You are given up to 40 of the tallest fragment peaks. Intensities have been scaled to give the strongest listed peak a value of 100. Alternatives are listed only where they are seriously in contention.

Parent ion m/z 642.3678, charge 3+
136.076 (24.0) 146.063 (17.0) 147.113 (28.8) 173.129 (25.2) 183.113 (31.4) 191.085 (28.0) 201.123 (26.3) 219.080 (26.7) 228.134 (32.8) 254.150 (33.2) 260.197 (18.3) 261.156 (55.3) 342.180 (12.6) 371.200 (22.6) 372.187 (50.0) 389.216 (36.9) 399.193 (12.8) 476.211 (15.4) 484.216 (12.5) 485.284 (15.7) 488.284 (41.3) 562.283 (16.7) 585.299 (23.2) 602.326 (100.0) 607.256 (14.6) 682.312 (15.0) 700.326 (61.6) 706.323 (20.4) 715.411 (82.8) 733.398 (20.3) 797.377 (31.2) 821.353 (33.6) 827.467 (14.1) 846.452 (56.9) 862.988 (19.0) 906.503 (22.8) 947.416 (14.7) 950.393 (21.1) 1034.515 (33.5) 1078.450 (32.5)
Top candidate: LSALQEEKHQLFLQLK
Posterior probability: 90%
Theoretical neutral mass: 1924.0782 Da
Error: +1.8 ppm
Matched intensity: 18%
Bonds covered: 5 of 15
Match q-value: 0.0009
Annotated peaks:
136.076 (24.0) [?] 146.063 (17.0) [?] 147.113 (28.8) [y1] 173.129 (25.2) [a2] 183.113 (31.4) [b2-H2O] 191.085 (28.0) [?] 201.123 (26.3) [b2] 219.080 (26.7) [?] 228.134 (32.8) [?] 254.150 (33.2) [b3-H2O] 260.197 (18.3) [y2] 261.156 (55.3) [?] 342.180 (12.6) [?] 371.200 (22.6) [?] 372.187 (50.0) [?] 389.216 (36.9) [?] 399.193 (12.8) [?] 476.211 (15.4) [?] 484.216 (12.5) [?] 485.284 (15.7) [?] 488.284 (41.3) [?] 562.283 (16.7) [?] 585.299 (23.2) [?] 602.326 (100.0) [?] 607.256 (14.6) [?] 682.312 (15.0) [?] 700.326 (61.6) [?] 706.323 (20.4) [?] 715.411 (82.8) [?] 733.398 (20.3) [?] 797.377 (31.2) [?] 821.353 (33.6) [?] 827.467 (14.1) [y13^2] 846.452 (56.9) [?] 862.988 (19.0) [y14^2] 906.503 (22.8) [y15^2] 947.416 (14.7) [?] 950.393 (21.1) [?] 1034.515 (33.5) [?] 1078.450 (32.5) [?]
Probably co-isolated: MSMKEVDEQMLNVQNK/3 at m/z 641.97, with 219.080 is b2, 261.156 is y2, 389.216 is y3, 488.284 is y4, 602.326 is y5, 607.256 is b5, 706.323 is b6, 715.411 is y6, 821.353 is b7, 846.452 is y7, 950.393 is b8, 1078.450 is b9

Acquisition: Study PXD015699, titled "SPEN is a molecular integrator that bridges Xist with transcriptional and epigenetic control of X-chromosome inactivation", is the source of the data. The sample material stems from Mus musculus. Experimental condition: material: nuclear extract; extract: GFP-trap immunoprecipitate. Digest: trypsin. The peptide ions were fragmented by HCD; the mass spectrometer was Q Exactive HF-X.